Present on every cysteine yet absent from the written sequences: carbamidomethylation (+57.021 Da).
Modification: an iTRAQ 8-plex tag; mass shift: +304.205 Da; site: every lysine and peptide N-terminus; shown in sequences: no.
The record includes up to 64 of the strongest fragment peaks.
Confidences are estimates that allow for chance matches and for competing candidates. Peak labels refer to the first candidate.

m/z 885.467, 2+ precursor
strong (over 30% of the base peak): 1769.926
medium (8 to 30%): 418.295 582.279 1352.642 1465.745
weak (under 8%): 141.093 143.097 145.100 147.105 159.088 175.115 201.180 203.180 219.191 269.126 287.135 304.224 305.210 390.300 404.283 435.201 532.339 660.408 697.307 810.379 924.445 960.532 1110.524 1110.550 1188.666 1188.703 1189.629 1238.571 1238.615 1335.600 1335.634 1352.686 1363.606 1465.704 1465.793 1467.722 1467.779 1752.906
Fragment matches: {"582.279": "y4", "1352.642": "y10", "418.295": "b1", "1188.666": "b7", "532.339": "b2", "660.408": "b3", "924.445": "y7", "390.300": "a1", "1110.524": "y8", "1238.571": "y9", "697.307": "y5", "960.532": "b5", "1335.600": "y10-NH3", "435.201": "y3", "287.135": "y2-NH3", "810.379": "y6"}
Peptide call: INQWNLDFMER (99%)
Modifications: only the fixed ones; Monoisotopic mass: 1768.8873 Da; Share of listed intensity explained: 31%; Backbone bonds with an ion: 8 of 10; Protein: Phospho-2-dehydro-3-deoxyheptonate aldolase (Ahy_A10g050833, A0A445BAL3); Location: 233-243; Protein's organism: Arachis hypogaea; Measured neutral mass: 1768.919 Da; Stretches of unproven order: M9-R11

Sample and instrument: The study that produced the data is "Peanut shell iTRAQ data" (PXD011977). Sample: Arachis hypogaea. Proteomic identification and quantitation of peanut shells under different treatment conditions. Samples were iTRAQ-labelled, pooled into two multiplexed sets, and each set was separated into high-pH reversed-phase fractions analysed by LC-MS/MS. Recorded for this sample: run type: fraction series; material: shell; extract: high-pH reversed-phase peptide fraction; itraq channels: mixed treatment conditions. The peptides result from digestion with trypsin. The measurements were made on TripleTOF 5600.